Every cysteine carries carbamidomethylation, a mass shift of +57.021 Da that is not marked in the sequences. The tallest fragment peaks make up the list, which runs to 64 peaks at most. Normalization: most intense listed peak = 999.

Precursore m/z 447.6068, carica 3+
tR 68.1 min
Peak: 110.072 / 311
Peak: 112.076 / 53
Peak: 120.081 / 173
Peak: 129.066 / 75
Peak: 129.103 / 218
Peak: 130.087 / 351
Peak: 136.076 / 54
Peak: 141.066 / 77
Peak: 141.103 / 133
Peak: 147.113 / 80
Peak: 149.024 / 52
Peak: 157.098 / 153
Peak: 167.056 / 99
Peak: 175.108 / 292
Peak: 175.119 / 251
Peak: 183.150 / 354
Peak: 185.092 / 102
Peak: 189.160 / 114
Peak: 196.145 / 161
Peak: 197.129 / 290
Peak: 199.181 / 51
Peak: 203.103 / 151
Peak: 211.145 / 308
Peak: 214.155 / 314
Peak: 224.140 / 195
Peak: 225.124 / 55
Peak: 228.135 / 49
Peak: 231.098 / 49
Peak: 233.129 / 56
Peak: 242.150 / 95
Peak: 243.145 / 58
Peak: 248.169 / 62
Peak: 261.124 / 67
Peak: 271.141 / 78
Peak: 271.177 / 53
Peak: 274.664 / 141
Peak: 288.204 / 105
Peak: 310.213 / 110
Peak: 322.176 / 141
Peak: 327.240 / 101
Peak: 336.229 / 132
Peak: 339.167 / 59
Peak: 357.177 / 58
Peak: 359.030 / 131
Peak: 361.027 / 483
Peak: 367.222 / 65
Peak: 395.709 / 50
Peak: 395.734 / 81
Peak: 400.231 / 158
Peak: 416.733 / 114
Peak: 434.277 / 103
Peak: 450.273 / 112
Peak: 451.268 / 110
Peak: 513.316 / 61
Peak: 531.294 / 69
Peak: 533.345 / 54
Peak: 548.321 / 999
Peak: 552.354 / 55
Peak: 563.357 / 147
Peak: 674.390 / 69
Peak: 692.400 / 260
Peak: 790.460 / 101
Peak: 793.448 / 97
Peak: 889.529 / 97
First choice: QLPLVK[+114.0429]PYLR (secure, 99%)
PTMs: a diglycine remnant of ubiquitin on K6 | Precursor mass error: +0.7 ppm | Intensity explained: 34% | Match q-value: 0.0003
Annotation: 136.076 = Y immonium; 175.119 = y1; 214.155 = a2; 224.140 = b2-H2O; 225.124 = b2-NH3; 242.150 = b2; 271.177 = y2-NH3; 274.664 = y4²⁺; 288.204 = y2; 310.213 = internal PLV; 322.176 = b3-NH3; 395.734 = y5²⁺; 434.277 = b4-H2O; 451.268 = y3; 531.294 = y4-NH3; 533.345 = b5-H2O; 548.321 = y4; 552.354 = internal PLVK[+114.0429]; 790.460 = y5; 889.529 = y6

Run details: Organism: Homo sapiens. Experimental condition: strain: U2OS; material: cells; treatment: MG132 (proteasome inhibitor); dose: 10 µM; time: 4 h; medium: DMEM with 10% fetal bovine serum; extract: diGly (K-ε-GG) antibody enrichment; fraction: pool P2. The sample was digested using trypsin. Fragmentation was carried out by HCD, with Q Exactive as the instrument.